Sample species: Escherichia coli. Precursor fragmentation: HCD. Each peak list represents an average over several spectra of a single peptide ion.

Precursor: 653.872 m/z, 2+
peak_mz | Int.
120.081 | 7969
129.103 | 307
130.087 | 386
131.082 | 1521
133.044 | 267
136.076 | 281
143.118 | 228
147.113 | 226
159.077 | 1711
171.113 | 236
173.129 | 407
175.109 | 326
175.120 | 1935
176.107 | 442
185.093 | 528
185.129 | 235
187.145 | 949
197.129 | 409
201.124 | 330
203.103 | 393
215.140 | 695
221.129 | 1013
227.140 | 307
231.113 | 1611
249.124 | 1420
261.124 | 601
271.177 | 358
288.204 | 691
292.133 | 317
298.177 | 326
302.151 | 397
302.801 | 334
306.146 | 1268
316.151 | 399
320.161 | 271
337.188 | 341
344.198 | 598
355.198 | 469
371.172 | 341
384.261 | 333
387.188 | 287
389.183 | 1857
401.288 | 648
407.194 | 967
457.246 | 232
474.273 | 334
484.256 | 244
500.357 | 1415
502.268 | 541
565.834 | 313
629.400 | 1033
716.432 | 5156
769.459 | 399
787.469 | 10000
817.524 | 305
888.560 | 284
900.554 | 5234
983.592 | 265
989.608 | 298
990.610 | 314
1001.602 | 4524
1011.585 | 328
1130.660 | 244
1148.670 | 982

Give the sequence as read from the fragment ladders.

The precursor, m/z 653.872 with charge state 2+, has neutral mass 1305.729 Da.

y series, read from the C-terminus, starting from water plus a proton (19.018):
y1 175.120: +156.102 = R
y2 288.204: +113.084 = L/I
y3 401.288: +113.084 = L/I
y4 500.357: +99.069 = V
y5 629.400: +129.043 = E
y6 716.432: +87.032 = S
y7 787.469: +71.037 = A
y8 900.554: +113.085 = L/I
y9 1001.602: +101.048 = T
y10 1148.670: +147.068 = F
Remaining mass between the last y ion and MH+: 158.07 = a gap consistent with A + S, or G + T

b series (read from the N-terminus; start 1.007, a proton):
b2 159.077: +158.070 = a gap consistent with A + S, or G + T
b3 306.146: +147.069 = F
b4 407.194: +101.048 = T

Result: <gap 158.070>FTLASEVLLR, incomplete where a mass is shown. I and L are not distinguished.

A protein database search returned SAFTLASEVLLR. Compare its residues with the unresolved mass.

158.070 Da is SA, whose residues add up to 158.069.
Its calculated mass is 1305.729 Da, and the precursor gives 1305.729.

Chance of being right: 99%
Annotation: [(787.469, "y7"), (120.081, "imm F"), (900.554, "y8"), (716.432, "y6"), (1001.602, "y9"), (175.120, "y1"), (389.183, "b4-H2O"), (159.077, "b2"), (231.113, "internal FT-H2O"), (131.082, "a2"), (249.124, "internal FT"), (500.357, "y4"), (306.146, "b3"), (629.400, "y5"), (221.129, "internal FT-CO"), (1148.670, "y10"), (407.194, "b4"), (187.145, "internal TL-CO"), (215.140, "internal TL"), (288.204, "y2"), (401.288, "y3"), (502.268, "b5-H2O"), (197.129, "internal TL-H2O"), (316.151, "internal SEV"), (769.459, "y7-H2O"), (302.151, "internal AFT-H2O"), (271.177, "y2-NH3"), (384.261, "y3-NH3"), (565.834, "y10-H2O^2"), (387.188, "internal ASEV"), (320.161, "internal AFT"), (983.592, "y9-H2O"), (1130.660, "y10-H2O"), (185.129, "internal LA")]